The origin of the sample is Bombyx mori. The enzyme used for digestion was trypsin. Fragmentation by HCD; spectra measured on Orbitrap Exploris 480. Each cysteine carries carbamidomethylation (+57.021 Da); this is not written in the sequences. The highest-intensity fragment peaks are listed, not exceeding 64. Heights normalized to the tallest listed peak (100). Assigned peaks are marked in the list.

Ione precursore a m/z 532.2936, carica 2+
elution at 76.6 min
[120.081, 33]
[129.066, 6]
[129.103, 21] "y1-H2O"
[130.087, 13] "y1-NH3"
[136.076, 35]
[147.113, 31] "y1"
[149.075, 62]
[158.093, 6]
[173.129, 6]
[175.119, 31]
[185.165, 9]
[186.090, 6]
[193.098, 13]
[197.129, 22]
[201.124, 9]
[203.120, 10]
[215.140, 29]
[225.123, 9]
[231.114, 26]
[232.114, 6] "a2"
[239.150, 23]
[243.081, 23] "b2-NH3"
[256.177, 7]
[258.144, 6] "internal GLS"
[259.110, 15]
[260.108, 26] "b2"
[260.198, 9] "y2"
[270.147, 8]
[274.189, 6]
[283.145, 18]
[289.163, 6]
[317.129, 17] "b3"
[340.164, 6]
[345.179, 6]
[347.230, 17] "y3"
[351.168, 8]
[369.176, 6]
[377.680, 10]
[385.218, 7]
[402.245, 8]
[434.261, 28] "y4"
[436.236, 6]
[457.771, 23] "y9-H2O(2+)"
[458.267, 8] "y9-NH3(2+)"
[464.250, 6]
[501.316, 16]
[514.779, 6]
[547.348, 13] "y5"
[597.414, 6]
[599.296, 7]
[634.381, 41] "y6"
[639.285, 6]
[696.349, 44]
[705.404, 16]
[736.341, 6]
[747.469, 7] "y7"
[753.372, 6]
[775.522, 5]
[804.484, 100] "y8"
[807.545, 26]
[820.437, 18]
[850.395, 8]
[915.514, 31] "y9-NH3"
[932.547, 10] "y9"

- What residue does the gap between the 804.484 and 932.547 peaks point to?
  The spacing of 128.063 matches glutamine (Q), whose residue mass is 128.059.

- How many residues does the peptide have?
  It contains 10 residues.

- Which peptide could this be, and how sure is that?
  MQGLSLSSLK (99%)

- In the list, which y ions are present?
  y1, y2, y3, y4, y5, y6, y7, y8 and y9.

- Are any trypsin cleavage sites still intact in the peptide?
  Zero.

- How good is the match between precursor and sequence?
  The expected m/z is 532.2944, making the error -1.6 ppm.